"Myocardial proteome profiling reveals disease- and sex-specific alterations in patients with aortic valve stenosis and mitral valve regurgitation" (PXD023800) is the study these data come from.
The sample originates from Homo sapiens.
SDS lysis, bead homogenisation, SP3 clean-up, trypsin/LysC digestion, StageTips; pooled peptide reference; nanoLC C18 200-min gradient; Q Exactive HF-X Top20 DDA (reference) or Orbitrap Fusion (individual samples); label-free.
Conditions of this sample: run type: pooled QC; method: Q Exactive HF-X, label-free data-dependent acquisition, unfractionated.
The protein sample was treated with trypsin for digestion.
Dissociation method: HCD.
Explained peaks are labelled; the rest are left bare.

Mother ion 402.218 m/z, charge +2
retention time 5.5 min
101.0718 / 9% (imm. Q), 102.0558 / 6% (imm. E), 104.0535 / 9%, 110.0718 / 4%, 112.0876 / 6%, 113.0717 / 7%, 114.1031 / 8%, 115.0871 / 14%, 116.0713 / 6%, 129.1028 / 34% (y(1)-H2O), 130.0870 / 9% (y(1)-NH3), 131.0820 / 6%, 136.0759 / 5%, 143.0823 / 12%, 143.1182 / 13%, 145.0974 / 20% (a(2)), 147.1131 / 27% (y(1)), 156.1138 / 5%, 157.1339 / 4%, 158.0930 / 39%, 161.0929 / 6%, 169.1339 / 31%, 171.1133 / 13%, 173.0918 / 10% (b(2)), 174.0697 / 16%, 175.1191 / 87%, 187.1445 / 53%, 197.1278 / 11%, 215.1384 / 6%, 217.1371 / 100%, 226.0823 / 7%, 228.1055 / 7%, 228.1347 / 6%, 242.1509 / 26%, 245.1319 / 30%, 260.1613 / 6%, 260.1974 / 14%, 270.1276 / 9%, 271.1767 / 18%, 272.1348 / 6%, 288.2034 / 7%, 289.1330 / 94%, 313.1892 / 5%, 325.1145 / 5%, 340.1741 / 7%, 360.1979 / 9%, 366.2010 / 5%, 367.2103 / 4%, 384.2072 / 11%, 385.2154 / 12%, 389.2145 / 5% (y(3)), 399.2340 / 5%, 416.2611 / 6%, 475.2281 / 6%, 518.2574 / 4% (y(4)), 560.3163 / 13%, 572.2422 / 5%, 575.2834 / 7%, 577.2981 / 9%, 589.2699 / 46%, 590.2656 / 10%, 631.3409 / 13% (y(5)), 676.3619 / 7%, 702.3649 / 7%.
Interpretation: TALENQK
ID confidence: 0.85
Could also be: something else 0.15
Elemental formula: C33H58N10O13; Calculated mass: 802.4185 Da; Share of listed intensity explained: 14%; Cleavages seen: 4 of 6; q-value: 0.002; Measured neutral mass: 802.421 Da